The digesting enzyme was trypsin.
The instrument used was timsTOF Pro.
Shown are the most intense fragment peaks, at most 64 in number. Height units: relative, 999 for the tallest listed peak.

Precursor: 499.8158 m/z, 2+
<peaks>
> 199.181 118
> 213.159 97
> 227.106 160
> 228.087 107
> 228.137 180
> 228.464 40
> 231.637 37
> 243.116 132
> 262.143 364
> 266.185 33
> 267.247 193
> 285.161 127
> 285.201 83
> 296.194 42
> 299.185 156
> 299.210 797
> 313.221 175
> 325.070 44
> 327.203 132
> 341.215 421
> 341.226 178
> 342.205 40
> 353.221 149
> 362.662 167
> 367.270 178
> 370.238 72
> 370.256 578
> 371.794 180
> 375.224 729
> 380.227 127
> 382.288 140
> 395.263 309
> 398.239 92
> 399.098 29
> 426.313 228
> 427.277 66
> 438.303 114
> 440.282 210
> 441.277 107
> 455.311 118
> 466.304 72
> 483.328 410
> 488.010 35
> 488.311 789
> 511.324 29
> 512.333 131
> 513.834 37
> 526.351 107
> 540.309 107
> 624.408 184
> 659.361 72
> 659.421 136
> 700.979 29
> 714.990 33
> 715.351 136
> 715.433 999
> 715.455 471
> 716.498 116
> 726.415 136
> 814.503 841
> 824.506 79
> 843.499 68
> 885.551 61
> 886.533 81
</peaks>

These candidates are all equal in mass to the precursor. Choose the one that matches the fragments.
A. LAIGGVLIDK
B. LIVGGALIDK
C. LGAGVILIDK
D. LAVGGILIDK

D. The number of matched b and y ions is 7 for A, 7 for B, 7 for C and 9 for D.

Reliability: 0.99
Explained peaks: 262.14 y2, 266.19 b3-H2O, 313.22 a4, 327.20 VGGI internal, 341.22 b4, 342.21 LID internal, 375.22 y3, 380.23 b5-H2O, 398.24 b5, 483.33 a6, 488.31 y4, 511.32 b6, 624.41 b7, 715.43 y7, 814.50 y8